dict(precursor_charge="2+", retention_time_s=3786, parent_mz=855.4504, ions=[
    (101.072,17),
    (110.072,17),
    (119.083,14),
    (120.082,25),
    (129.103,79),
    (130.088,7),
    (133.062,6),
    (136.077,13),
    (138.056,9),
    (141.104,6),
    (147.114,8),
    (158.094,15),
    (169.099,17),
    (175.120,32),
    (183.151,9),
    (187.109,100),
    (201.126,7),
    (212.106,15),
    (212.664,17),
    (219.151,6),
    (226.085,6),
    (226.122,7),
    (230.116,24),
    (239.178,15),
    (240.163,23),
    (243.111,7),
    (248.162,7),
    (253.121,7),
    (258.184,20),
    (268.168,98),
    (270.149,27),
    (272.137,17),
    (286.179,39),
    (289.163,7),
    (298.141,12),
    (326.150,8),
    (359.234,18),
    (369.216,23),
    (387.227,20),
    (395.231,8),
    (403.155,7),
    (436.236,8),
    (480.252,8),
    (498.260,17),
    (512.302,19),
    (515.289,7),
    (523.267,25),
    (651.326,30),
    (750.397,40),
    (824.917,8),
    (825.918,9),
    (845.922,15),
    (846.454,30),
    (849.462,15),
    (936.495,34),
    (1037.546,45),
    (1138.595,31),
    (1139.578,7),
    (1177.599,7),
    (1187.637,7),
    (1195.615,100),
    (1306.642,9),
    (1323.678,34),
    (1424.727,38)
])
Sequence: KVTQDTTSVVQSFNR - near certain
Modified residues: none
Chemical formula: C72H120N22O26
Calculated mass: 1708.8744 Da
Mass error: +6.9 ppm
Explained intensity: 39%
Cleavages seen: 10 of 14
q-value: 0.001
Interpreted peaks: {"101.072": "imm. Q", "120.082": "imm. F", "158.094": "y1-NH3", "175.120": "y1", "268.168": "int(SVV-H2O)", "272.137": "y2-NH3", "286.179": "int(SVV)", "289.163": "y2", "387.227": "int(TSVV)", "436.236": "y3", "523.267": "y4", "651.326": "y5", "750.397": "y6", "846.454": "parent-H2O^2+", "849.462": "y7", "936.495": "y8", "1037.546": "y9", "1138.595": "y10", "1187.637": "b11"}

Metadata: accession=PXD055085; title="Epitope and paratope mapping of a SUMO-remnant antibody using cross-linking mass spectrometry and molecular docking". Derived from Oryctolagus sp. 'Rabbit_OD'. Recorded for this sample: material: purified SUMO-remnant antibody; treatment: cross-linked with NQTGG peptide (DSS). Protease for the digest: trypsin.